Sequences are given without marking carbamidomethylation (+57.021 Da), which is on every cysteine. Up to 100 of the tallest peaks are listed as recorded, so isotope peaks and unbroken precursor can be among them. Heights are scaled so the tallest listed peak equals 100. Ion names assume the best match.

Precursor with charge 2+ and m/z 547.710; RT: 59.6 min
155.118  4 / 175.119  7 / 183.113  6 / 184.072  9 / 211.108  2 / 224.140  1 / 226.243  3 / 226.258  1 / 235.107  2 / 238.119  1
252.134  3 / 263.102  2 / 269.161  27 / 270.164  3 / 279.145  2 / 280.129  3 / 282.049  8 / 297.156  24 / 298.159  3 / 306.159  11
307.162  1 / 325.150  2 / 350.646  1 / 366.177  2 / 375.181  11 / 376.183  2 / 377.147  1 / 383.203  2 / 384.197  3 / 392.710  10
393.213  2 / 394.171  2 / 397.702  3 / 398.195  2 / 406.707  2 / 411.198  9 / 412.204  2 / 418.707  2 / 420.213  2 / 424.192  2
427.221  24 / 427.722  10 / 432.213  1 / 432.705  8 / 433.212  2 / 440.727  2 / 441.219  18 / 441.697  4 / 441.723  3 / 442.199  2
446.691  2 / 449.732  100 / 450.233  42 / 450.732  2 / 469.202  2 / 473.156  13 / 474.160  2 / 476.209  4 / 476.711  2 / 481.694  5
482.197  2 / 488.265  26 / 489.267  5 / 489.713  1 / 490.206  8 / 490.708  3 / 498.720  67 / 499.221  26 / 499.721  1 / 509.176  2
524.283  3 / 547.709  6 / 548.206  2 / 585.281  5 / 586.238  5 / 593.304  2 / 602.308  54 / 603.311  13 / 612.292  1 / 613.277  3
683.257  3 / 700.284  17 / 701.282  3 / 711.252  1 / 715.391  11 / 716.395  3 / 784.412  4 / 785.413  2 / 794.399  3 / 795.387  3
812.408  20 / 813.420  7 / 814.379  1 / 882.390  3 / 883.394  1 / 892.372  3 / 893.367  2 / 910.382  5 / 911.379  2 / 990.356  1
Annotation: 175.12: y1, 306.16: y2, 473.16: y3, 586.24: y4, 700.28: y5, 350.65: y5²⁺, 282.05: b2, 509.18: b4, 375.18: y3-H3PO4, 488.27: y4-H3PO4, 602.31: y5-H3PO4, 683.26: y5-NH3, 715.39: y6-H3PO4, 882.39: y7-H3PO4, 441.70: y7-H3PO4²⁺, 184.07: b2-H3PO4, 297.16: b3-H3PO4, 411.20: b4-H3PO4, 524.28: b5-H3PO4, 498.72: p-H3PO4²⁺, 547.71: p²⁺, 298.16: b3-H3PO4 isotope, 307.16: y2 isotope, 376.18: y3-H3PO4 isotope, 412.20: b4-H3PO4 isotope, 442.20: y7-H3PO4²⁺ isotope, 474.16: y3 isotope, 489.27: y4-H3PO4 isotope, 499.22: p-H3PO4²⁺ isotope, 499.72: p-H3PO4²⁺ 2nd isotope, 548.21: p²⁺ isotope, 603.31: y5-H3PO4 isotope, 701.28: y5 isotope, 716.40: y6-H3PO4 isotope, 883.39: y7-H3PO4 isotope
Ranked matches:
* NS[Phospho]LNIS[Phospho]MR (almost certain)
Mods: phosphorylation on S2 and phosphorylation on S6 | Calculated mass: 1093.4029 Da | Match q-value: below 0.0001 | Precursor neutral mass: 1093.405 Da | Stretches of unproven order: N1-S2

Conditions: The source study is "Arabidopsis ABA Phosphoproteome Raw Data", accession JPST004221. The sample derives from Arabidopsis thaliana. Enzymatic digestion was performed using trypsin. Fragmentation by HCD; spectra measured on Q Exactive.